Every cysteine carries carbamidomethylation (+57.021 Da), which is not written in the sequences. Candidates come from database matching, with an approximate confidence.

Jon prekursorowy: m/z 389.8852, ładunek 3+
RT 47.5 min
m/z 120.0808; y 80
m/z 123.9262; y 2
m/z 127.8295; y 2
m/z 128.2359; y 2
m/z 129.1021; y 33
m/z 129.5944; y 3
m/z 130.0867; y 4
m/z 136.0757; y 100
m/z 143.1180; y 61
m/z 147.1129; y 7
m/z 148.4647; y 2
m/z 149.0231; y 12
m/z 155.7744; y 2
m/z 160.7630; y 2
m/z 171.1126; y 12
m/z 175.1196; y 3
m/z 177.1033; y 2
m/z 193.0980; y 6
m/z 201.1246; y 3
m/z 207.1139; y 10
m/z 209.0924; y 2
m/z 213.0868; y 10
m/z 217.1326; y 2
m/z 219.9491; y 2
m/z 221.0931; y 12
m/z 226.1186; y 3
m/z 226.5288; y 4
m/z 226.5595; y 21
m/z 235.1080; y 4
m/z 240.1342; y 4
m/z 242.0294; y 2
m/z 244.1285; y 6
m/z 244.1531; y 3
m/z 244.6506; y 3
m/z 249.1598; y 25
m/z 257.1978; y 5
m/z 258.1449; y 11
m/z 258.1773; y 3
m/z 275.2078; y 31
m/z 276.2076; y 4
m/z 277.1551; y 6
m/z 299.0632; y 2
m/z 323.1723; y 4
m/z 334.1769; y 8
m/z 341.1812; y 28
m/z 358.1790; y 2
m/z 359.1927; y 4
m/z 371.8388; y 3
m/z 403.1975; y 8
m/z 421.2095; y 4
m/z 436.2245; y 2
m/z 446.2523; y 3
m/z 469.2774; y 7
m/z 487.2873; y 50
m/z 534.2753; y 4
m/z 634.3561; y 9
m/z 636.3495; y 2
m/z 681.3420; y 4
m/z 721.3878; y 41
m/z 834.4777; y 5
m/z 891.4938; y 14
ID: IYGISFPDKK
Reliability: very strong, 99%
Molecular formula: C56H86N12O15
Calculated mass: 1166.6336 Da
Mass error: +0.2 ppm
Backbone bonds with an ion: 7 of 9
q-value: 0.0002
Measured neutral mass: 1166.634 Da
Residues whose order the peaks leave open: I1-Y2, P7-D8
Ion assignments:
m/z 120.0808; y 80; ann Imm-F
m/z 123.9262; y 2; ann none
m/z 127.8295; y 2; ann none
m/z 128.2359; y 2; ann none
m/z 129.1021; y 33; ann y1-H2O
m/z 129.5944; y 3; ann y2-NH3++
m/z 130.0867; y 4; ann y1-NH3
m/z 136.0757; y 100; ann Imm-Y
m/z 143.1180; y 61; ann internal GI-CO
m/z 147.1129; y 7; ann y1
m/z 148.4647; y 2; ann none
m/z 149.0231; y 12; ann none
m/z 155.7744; y 2; ann none
m/z 160.7630; y 2; ann none
m/z 171.1126; y 12; ann internal GI
m/z 175.1196; y 3; ann none
m/z 177.1033; y 2; ann none
m/z 193.0980; y 6; ann internal YG-CO
m/z 201.1246; y 3; ann internal IS
m/z 207.1139; y 10; ann internal SF-CO
m/z 209.0924; y 2; ann none
m/z 213.0868; y 10; ann internal PD
m/z 217.1326; y 2; ann none
m/z 219.9491; y 2; ann none
m/z 221.0931; y 12; ann internal YG
m/z 226.1186; y 3; ann none
m/z 226.5288; y 4; ann none
m/z 226.5595; y 21; ann none
m/z 235.1080; y 4; ann internal SF
m/z 240.1342; y 4; ann internal GIS-H2O
m/z 242.0294; y 2; ann none
m/z 244.1285; y 6; ann internal DK
m/z 244.1531; y 3; ann none
m/z 244.6506; y 3; ann none
m/z 249.1598; y 25; ann a2
m/z 257.1978; y 5; ann y2-H2O
m/z 258.1449; y 11; ann internal GIS
m/z 258.1773; y 3; ann none
m/z 275.2078; y 31; ann y2
m/z 276.2076; y 4; ann none
m/z 277.1551; y 6; ann b2
m/z 299.0632; y 2; ann none
m/z 323.1723; y 4; ann none
m/z 334.1769; y 8; ann b3
m/z 341.1812; y 28; ann internal PDK
m/z 358.1790; y 2; ann none
m/z 359.1927; y 4; ann none
m/z 371.8388; y 3; ann none
m/z 403.1975; y 8; ann none
m/z 421.2095; y 4; ann internal YGIS
m/z 436.2245; y 2; ann none
m/z 446.2523; y 3; ann y8++
m/z 469.2774; y 7; ann y4-H2O
m/z 487.2873; y 50; ann y4
m/z 534.2753; y 4; ann none
m/z 634.3561; y 9; ann y5
m/z 636.3495; y 2; ann none
m/z 681.3420; y 4; ann none
m/z 721.3878; y 41; ann y6
m/z 834.4777; y 5; ann y7
m/z 891.4938; y 14; ann y8

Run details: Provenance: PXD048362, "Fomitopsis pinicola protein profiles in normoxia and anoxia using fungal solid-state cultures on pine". Sample species: Fomitopsis pinicola. Digestion was done with trypsin. Which instrument? Orbitrap Exploris 480.